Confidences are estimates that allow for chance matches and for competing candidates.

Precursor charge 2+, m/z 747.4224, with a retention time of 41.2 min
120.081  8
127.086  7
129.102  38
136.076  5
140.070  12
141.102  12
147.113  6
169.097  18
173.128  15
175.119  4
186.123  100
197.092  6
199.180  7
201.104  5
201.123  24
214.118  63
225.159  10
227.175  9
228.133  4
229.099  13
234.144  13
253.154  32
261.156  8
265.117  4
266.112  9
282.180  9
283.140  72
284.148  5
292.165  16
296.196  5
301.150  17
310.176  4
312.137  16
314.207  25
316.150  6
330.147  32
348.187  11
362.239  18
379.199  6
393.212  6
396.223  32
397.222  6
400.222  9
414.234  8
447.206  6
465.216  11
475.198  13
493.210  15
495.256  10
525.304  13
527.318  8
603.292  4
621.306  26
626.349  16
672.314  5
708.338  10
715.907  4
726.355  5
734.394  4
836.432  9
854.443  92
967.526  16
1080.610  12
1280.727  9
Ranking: {"NVSILIPMTYKSK": "almost certain"}
Intensity explained: 77%
Cleavages seen: 11 of 12
Marked peaks:
ion	m/z
a2	186.123
y7	854.443
b3-H2O	283.140
b2	214.118
y1-H2O	129.102
b4-H2O	396.223
PMT internal	330.147
PMTYK internal	621.306
SIL internal	314.207
SI internal	201.123
y3	362.239
b3	301.150
YK internal	292.165
y5	626.349
PMT-H2O internal	312.137
y8	967.526
SI-CO internal	173.128
PMTY internal	493.210
y4	525.304
PM internal	229.099
y2	234.144
y9	1080.610
PMTYKS internal	708.338
y7-H2O	836.432
y11	1280.727
IL internal	227.175
b4	414.234
b5	527.318
IL-CO internal	199.180
y1	147.113
b2-NH3	197.092
TYK internal	393.212
y6++	379.199
SIL-H2O internal	296.196
PM-CO internal	201.104
imm Y	136.076
TY internal	265.117

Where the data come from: Sample details: run type: standard. The technique used to fragment the peptides was HCD. The peptides are synthetic standards.